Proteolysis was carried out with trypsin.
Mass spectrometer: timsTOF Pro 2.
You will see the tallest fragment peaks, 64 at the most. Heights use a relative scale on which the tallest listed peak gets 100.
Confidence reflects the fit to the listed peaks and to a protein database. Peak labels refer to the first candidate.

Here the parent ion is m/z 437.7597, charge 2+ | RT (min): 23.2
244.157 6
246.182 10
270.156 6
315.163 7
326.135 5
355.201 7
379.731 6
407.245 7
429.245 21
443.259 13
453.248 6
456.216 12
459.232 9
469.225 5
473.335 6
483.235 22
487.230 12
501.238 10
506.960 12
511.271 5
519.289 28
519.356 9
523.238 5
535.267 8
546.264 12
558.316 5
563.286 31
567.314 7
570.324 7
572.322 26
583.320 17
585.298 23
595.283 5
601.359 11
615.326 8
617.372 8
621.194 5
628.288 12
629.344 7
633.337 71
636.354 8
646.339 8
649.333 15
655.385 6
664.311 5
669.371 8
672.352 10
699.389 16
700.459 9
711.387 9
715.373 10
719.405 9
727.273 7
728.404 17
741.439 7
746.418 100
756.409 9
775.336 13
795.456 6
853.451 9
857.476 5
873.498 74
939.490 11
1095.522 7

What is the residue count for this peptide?
The peptide is 7 residues long.

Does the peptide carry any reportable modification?
No, nothing to report.

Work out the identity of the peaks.
y2 (246.182); y4 (519.289); y5 (633.337); y6 (746.418); b4 (443.259); b5 (629.344); b6 (728.404); y5-H2O (615.326); b6-NH3 (711.387); precursor-NH3++ (429.245); int(INS) (315.163); int(NSWV) (487.230)

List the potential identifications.
KINSWVK 0.99

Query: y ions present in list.
y2, y4, y5 and y6.